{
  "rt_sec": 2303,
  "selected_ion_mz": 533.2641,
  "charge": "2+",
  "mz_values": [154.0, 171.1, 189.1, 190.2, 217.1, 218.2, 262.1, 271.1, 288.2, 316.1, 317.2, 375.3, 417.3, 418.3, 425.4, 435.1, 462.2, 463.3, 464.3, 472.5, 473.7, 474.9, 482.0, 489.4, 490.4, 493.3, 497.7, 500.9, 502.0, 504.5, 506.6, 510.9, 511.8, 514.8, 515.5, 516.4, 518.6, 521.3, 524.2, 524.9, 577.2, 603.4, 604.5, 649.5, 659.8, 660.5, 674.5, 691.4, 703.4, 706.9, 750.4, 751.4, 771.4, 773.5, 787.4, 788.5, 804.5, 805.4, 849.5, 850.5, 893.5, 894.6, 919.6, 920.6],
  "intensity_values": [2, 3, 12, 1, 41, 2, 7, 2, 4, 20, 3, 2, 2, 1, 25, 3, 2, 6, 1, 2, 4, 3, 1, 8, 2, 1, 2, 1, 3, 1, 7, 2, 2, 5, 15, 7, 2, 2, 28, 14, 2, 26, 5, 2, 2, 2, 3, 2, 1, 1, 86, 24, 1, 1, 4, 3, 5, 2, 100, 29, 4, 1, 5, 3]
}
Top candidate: SEVFNNLDK (prob. 99%)
Formula: C46H72N12O17; Monoisotopic mass: 1064.5138 Da; Explained intensity: 79%; Bonds covered: 7 of 8; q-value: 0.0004; Measured neutral mass: 1064.514 Da
Labelled peaks: 262.1 y2+ +DK; 375.3 y3+ +L; 489.4 y4+ +N; 603.4 y5+ +N; 750.4 y6+ +F; 849.5 y7+ +V; 425.4 y7++; 217.1 b2+ +SE; 316.1 b3+ +V; 463.3 b4+ +F; 804.5 b7+ +NNL; 919.6 b8+ +D; 674.5 b6-NH3+; 787.4 b7-NH3+; 189.1 a2+; 288.2 a3+; 524.2 p-H2O++; 464.3 b4+ 13C; 490.4 y4+ 13C; 604.5 y5+ 13C; 751.4 y6+ 13C; 805.4 b7+ 13C; 850.5 y7+ 13C; 920.6 b8+ 13C

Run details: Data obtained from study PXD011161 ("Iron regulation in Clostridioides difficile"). Source organism: Clostridioides difficile 050-P50-2011. The study examines how Clostridioides difficile adapts to iron limitation and what role the ferric uptake regulator Fur plays, using transcriptomics, proteomics and metabolomics. Wild type and a fur mutant were grown in minimal medium with low (0.2 µM) or high (15 µM) iron and harvested in exponential phase. Experimental condition: material: cells (cytoplasmic proteome); genotype: wild type; treatment: high iron; dose: 15 µM iron; time: exponential growth phase; medium: Clostridium difficile minimal medium (CDMM). The peptides come from proteins digested with trypsin. Instrument = LTQ Orbitrap Elite; fragmentation = CID. Fragment tolerance: 0.5 m/z.